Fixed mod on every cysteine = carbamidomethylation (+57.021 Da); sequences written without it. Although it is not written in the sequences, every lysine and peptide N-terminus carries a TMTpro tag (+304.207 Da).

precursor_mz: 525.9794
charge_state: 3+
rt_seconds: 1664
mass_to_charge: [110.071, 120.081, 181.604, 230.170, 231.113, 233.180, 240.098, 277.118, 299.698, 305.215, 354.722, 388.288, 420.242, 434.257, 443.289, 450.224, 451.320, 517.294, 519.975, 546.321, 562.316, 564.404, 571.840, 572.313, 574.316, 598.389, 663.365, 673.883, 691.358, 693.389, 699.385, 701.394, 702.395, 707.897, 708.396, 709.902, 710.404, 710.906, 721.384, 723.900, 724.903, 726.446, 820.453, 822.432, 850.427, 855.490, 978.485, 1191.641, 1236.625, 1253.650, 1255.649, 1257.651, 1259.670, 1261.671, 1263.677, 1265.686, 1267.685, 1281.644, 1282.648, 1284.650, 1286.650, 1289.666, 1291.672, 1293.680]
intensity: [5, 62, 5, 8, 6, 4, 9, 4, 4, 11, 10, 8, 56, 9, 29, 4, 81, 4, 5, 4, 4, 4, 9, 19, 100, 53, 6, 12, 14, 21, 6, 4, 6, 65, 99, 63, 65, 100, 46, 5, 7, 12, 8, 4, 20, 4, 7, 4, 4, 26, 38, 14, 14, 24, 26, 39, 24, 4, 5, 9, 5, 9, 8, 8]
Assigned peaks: nothing assigned
Assignment: unknown
Observed mass: 1574.916 Da

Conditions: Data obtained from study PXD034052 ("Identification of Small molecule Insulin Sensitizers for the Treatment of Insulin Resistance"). In terms of species, the sample is from Mus musculus. Conditions of this sample: multiplex: pooled TMTpro-16plex channels of mixed experimental conditions. Proteolytic enzyme: trypsin. Data were collected with HCD fragmentation on Orbitrap Eclipse.